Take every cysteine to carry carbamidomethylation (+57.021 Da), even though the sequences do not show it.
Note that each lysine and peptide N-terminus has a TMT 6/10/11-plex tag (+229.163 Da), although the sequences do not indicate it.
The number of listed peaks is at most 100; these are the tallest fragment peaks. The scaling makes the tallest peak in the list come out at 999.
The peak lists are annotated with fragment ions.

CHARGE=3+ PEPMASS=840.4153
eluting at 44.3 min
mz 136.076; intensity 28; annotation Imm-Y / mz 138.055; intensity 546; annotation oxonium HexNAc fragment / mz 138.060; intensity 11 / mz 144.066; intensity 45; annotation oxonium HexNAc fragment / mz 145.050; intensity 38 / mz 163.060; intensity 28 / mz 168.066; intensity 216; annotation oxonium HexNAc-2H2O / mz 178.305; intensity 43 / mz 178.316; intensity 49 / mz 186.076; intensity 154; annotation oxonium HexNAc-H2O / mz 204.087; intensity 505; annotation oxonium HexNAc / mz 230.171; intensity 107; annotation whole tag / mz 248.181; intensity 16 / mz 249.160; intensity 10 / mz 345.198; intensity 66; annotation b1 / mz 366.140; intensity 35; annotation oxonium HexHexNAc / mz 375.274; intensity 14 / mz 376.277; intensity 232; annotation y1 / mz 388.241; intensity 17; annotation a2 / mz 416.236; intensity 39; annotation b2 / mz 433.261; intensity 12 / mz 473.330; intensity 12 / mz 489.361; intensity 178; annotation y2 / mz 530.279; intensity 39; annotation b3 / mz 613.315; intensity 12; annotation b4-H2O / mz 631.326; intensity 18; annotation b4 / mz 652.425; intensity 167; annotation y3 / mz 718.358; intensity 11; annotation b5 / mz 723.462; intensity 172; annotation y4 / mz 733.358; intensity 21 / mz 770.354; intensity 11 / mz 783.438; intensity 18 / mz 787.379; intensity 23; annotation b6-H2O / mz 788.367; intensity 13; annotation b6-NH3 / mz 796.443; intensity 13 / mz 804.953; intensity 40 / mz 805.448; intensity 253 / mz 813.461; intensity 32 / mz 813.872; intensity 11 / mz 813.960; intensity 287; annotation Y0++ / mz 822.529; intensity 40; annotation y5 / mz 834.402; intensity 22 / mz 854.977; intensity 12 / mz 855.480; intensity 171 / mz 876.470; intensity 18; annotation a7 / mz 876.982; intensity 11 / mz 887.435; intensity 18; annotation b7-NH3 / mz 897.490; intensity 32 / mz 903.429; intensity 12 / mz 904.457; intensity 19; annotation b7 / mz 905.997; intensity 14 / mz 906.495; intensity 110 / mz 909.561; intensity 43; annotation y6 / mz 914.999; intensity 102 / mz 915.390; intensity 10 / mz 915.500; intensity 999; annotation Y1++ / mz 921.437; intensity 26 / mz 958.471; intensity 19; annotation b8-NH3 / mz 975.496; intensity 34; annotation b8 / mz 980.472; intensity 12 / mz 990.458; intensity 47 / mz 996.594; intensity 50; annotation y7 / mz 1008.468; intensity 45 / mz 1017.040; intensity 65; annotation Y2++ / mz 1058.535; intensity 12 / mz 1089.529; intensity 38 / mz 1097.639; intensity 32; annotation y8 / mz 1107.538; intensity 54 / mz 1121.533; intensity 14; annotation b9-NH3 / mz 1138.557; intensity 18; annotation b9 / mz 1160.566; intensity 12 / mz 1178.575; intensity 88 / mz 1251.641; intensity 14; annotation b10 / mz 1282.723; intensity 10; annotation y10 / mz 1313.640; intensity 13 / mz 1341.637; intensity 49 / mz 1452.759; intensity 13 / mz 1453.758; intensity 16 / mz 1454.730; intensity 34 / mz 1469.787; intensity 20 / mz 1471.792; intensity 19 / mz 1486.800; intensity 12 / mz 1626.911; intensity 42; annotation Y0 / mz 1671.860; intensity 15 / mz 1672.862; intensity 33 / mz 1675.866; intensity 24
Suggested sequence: DAN[Glycan:HexNAc2Hex3]TSSVAYIK 0.90
Modified residues: an N-glycan of composition HexNAc2Hex3 on N3
Formula: C100[13C]8H177N17[15N]2O48
Precursor error: +1.5 ppm
Cleavages seen: 10 of 10
Precursor neutral mass: 2518.224 Da

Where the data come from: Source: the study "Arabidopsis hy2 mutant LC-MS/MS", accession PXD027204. Organism of origin: Arabidopsis thaliana. Sample conditions: strain: Col-4; material: seedlings; genotype: wild type; medium: half-strength Murashige and Skoog, 1% sucrose, agar; fraction: 5. Digestion: trypsin. Acquired on Orbitrap Fusion Lumos with HCD.